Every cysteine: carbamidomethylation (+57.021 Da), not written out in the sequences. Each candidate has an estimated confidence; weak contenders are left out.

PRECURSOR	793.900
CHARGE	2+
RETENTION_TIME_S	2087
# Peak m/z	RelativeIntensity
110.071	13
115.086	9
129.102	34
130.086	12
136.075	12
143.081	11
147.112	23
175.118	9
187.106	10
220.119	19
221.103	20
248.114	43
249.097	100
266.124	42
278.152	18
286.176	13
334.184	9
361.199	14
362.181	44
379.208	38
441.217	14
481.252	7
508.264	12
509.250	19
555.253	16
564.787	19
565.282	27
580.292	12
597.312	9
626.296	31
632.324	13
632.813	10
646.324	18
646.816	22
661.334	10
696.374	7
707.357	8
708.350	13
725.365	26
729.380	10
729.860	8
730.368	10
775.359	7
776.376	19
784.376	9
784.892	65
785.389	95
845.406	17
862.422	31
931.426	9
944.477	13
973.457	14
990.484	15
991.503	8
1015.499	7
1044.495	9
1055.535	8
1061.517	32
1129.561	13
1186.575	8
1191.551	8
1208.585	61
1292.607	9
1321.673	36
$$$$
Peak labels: 110.071 (H immonium), 129.102 (y1-18), 130.086 (y1-17), 136.075 (Y immonium), 147.112 (y1), 248.114 (b2-18), 249.097 (b2-17), 266.124 (b2), 278.152 (y2), 361.199 (b3-18), 362.181 (b3-17), 379.208 (b3), 441.217 (y3), 481.252 (b8^2), 508.264 (b4-18), 509.250 (b4-17), 555.253 (y4), 564.787 (b10-18^2), 565.282 (b10-17^2), 580.292 (b5-17), 597.312 (b5), 626.296 (y5), 646.324 (b11-18^2), 646.816 (b11-17^2), 661.334 (y11^2), 707.357 (b6-18), 708.350 (b6-17), 725.365 (b6), 729.860 (y12^2), 730.368 (y12^2 13C), 784.892 (p-18^2), 785.389 (p-17^2), 845.406 (b7-17), 862.422 (b7), 944.477 (b8-17), 973.457 (y8-17), 990.484 (y8), 1015.499 (b9-17), 1044.495 (y9-17), 1061.517 (y9), 1129.561 (b10-17), 1191.551 (y10-17), 1208.585 (y10), 1292.607 (b11-17), 1321.673 (y11)
Proposed peptides:
1) QHIFAQHVANYMK	99%
PTMs: none; Molecular formula: C72H107N21O18S; Calculated monoisotopic mass: 1585.7824 Da; Intensity explained: 84%; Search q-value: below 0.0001; From protein: Large ribosomal subunit protein uL18 (A0A7M7GB40); Residues: 197-209; Organism: Nasonia vitripennis; Measured neutral mass: 1585.785 Da; Order not shown by the fragments: none

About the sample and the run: The sample derives from Nasonia vitripennis. The enzyme used for digestion was trypsin. Spectra were acquired on Q Exactive HF.